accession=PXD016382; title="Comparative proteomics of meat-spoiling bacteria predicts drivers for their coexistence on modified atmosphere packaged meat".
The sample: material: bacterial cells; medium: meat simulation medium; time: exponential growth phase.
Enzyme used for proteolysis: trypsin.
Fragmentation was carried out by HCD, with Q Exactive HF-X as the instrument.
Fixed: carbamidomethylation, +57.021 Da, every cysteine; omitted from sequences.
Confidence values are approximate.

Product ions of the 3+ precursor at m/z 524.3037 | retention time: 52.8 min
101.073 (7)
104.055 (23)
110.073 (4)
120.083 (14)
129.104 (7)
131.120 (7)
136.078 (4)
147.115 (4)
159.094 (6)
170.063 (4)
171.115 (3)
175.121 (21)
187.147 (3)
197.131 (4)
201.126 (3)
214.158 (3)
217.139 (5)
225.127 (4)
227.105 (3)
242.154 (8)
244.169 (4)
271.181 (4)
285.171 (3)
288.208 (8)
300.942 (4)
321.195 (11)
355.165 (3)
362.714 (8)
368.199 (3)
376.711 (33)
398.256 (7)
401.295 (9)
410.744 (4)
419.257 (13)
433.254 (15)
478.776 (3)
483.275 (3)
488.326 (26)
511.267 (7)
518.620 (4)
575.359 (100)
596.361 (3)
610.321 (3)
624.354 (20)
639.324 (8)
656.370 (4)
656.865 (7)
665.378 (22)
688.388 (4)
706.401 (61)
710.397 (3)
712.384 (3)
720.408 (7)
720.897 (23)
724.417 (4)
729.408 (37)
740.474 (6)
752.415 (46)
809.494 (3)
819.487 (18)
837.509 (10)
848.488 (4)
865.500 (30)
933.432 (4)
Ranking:
* IQRPEQLMSSLLR (very strong)
Modifications: none
Elemental formula: C67H119N21O20S
Precursor error: +14.7 ppm
Backbone bonds with an ion: 11 of 12
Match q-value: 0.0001
Protein: 3D-(3,5/4)-trihydroxycyclohexane-1,2-dione acylhydrolase (Decyclizing) (iolD, A0A1D2LCV4)
Position in protein: 156-168
Species: Brochothrix thermosphacta
Fragment ions: 175.121 y1 +R, 288.208 y2 +L, 401.295 y3 +L, 488.326 y4 +S, 575.359 y5 +S, 706.401 y6 +M, 819.487 y7 +L, 665.378 y11^2, 729.408 y12^2 +Q, 242.154 b2 +IQ, 398.256 b3 +R, 624.354 b5 +PE, 752.415 b6 +Q, 376.711 b6^2, 865.500 b7 +L, 433.254 b7^2, 271.181 y2-17, 688.388 y6-18, 656.370 y11-18^2, 656.865 y11-17^2, 720.408 y12-18^2, 720.897 y12-17^2, 225.127 b2-17, 368.199 b6-17^2, 214.158 a2, 596.361 a5, 724.417 a6, 837.509 a7, 201.126 int SL, 227.105 int PE, 285.171 int QR, 355.165 int PEQ, 511.267 int QRPE, 101.073 immonium Q, 104.055 immonium M